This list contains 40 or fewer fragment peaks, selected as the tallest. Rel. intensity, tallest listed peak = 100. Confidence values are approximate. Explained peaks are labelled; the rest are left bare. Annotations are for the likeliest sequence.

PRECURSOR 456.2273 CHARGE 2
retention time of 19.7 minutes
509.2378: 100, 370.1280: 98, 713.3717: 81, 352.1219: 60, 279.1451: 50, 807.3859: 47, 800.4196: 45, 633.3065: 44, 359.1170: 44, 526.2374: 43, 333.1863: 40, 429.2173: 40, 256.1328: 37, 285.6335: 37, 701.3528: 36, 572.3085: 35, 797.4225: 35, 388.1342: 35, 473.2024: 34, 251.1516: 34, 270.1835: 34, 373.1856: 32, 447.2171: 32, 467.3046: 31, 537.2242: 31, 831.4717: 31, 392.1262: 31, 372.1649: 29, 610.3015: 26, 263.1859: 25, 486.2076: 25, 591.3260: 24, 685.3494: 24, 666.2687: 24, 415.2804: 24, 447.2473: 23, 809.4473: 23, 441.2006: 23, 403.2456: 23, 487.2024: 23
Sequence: unidentified

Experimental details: Experimental condition: extract: PBS wash with protease inhibitors. Enzyme: trypsin. MS used: timsTOF Pro.